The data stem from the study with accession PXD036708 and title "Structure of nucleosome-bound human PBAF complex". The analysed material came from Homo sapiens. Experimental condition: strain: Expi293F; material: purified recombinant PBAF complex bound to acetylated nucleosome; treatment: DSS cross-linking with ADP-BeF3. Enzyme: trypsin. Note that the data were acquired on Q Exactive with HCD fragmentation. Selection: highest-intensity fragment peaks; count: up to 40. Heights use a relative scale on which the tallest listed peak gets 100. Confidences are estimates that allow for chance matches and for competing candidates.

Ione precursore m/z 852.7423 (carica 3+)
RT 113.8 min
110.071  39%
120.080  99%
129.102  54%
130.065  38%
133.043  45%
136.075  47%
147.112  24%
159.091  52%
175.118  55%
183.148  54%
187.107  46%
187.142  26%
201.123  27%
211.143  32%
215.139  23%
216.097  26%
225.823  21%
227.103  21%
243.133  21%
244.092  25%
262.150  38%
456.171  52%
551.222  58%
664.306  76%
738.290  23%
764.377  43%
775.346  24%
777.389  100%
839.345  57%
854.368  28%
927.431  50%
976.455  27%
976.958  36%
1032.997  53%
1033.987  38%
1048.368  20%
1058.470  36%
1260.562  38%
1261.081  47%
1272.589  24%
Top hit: DVENELSDKIEILMYC[Carbamidomethyl]QLTSR 0.90
Mods: carbamidomethylation on C16; Formula: C108H178N28O39S2; Monoisotopic mass: 2555.2247 Da; Precursor mass error: -7.7 ppm; Cleavages seen: 7 of 20; Protein match: Chromatin-remodeling ATPase INO80 (INO80, Q9ULG1); Protein positions: 750-770; Organism: Homo sapiens; Order taken from the database: D1-E11, Q17-T19
Assigned peaks:
110.071  39% none
120.080  99% none
129.102  54% none
130.065  38% none
133.043  45% immonium C(cam)
136.075  47% immonium Y
147.112  24% none
159.091  52% none
175.118  55% y1
183.148  54% none
187.107  46% a2
187.142  26% none
201.123  27% none
211.143  32% none
215.139  23% none
216.097  26% none
225.823  21% none
227.103  21% none
243.133  21% none
244.092  25% none
262.150  38% y2
456.171  52% none
551.222  58% none
664.306  76% none
738.290  23% none
764.377  43% y6
775.346  24% none
777.389  100% none
839.345  57% none
854.368  28% none
927.431  50% y7
976.455  27% none
976.958  36% b16++
1032.997  53% none
1033.987  38% none
1048.368  20% none
1058.470  36% y8
1260.562  38% none
1261.081  47% none
1272.589  24% b11